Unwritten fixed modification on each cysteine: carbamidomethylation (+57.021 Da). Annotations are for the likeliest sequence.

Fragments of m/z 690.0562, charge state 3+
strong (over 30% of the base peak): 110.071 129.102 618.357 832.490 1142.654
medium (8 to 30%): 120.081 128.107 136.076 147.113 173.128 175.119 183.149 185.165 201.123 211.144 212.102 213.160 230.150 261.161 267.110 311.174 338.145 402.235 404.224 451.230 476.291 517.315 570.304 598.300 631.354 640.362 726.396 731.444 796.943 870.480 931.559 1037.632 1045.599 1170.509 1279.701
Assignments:
175.12 y1 +R
404.22 y4 +SAA
517.32 y5 +I
618.36 y6 +T
731.44 y7 +L
832.49 y8 +T
931.56 y9 +V
1045.60 y10 +N
1142.65 y11 +P
1279.70 y12 +H
640.36 y12^2
796.94 y15^2 +LAE
870.48 y16^2 +F
201.12 b2 +VT
476.29 b4 +KF
631.35 y12-H2O^2
173.13 a2
212.10 int PN
230.15 int TK
261.16 int FL
267.11 int EH
311.17 int PNV
338.15 int AEH
451.23 int LAEH
110.07 H immonium
120.08 F immonium
Proposed sequence: VTKFLAEHPNVTLTISAAR
Assignment confidence: 99%
Mass error: -0.4 ppm | Backbone bonds with an ion: 13 of 18 | Precursor neutral mass: 2067.147 Da | Residues whose order the peaks leave open: V1-T2, L5-E7, S16-A18

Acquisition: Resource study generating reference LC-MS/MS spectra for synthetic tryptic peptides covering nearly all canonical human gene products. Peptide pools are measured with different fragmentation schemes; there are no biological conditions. Conditions of this sample: run type: standard. Ions fragmented via HCD. The peptides are synthetic standards.